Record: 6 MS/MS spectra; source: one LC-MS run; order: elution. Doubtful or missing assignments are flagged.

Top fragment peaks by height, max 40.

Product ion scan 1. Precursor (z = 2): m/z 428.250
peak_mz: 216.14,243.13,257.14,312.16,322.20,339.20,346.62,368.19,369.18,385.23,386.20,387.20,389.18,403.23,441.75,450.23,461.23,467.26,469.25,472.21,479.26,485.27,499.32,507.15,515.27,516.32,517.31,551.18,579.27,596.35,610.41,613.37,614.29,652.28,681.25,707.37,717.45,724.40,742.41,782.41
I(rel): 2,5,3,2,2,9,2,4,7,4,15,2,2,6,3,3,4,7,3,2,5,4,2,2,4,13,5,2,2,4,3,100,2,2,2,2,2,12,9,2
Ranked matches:
  IEPIQQK	0.85
Peaks accounted for: 243.13 -> b2, 339.20 -> int(PIQ), 386.20 -> y3-NH3, 403.23 -> y3, 467.26 -> int(PIQQ), 516.32 -> y4, 596.35 -> y5-NH3, 613.37 -> y5, 724.40 -> y6-H2O, 742.41 -> y6

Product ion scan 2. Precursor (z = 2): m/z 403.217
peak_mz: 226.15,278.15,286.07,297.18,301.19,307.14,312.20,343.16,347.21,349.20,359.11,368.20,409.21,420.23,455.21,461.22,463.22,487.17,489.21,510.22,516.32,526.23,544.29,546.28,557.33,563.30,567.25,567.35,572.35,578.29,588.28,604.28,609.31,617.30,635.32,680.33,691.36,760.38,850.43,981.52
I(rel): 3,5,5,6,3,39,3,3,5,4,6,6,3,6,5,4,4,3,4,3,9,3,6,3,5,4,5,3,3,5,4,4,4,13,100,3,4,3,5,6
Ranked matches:
  GIGSAIC[Carbamidomethyl]K	0.70
Peaks accounted for: 307.14 -> y2, 368.20 -> b5-H2O, 420.23 -> y3, 578.29 -> y5, 617.30 -> y6-H2O, 635.32 -> y6

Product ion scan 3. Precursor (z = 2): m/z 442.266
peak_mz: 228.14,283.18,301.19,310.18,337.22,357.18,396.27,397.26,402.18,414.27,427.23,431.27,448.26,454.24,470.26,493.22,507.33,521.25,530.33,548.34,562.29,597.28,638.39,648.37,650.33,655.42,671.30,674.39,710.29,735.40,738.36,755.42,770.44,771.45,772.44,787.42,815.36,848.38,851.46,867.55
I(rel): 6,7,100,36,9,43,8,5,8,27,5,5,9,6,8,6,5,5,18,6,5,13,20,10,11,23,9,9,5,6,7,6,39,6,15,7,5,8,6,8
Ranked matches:
  LDQIIPGK	0.85
Peaks accounted for: 283.18 -> y3-H2O, 301.19 -> y3, 357.18 -> b3, 414.27 -> y4, 470.26 -> b4, 638.39 -> y6-NH3, 655.42 -> y6, 770.44 -> y7

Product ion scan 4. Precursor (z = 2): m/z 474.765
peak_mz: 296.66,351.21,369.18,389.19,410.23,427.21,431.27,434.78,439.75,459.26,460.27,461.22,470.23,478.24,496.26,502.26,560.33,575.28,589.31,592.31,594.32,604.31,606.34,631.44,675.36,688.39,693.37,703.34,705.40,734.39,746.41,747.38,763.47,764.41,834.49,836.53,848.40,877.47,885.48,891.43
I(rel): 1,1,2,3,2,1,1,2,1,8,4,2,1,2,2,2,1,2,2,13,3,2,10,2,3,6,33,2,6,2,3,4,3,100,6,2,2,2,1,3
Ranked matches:
  AIASFNGIR	0.98
Peaks accounted for: 589.31 -> y5-NH3, 604.31 -> b6, 606.34 -> y5, 675.36 -> y6-H2O, 693.37 -> y6, 746.41 -> y7-H2O, 747.38 -> y7-NH3, 764.41 -> y7

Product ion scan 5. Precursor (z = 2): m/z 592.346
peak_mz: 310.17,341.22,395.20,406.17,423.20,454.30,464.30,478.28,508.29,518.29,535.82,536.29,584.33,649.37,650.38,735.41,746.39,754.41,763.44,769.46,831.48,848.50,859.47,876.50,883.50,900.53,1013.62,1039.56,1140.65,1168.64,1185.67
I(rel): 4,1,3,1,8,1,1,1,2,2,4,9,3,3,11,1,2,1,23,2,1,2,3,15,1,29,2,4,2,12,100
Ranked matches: unassigned

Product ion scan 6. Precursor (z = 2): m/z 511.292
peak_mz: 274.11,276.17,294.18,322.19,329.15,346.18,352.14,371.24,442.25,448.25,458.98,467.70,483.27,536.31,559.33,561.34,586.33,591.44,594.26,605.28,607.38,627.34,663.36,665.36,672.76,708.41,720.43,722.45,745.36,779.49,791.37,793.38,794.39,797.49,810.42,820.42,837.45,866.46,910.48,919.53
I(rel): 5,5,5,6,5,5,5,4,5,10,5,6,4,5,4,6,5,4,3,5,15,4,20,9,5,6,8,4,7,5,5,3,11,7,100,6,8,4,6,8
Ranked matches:
  ALEFLGPFK	0.90
Peaks accounted for: 294.18 -> y2, 448.25 -> y4, 561.34 -> y5, 708.41 -> y6, 820.42 -> y7-NH3, 837.45 -> y7

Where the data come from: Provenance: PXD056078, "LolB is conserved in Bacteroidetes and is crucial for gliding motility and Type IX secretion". Taxon: Flavobacterium johnsoniae. Digestion of the proteins employed trypsin. Instrument of acquisition: timsTOF Pro.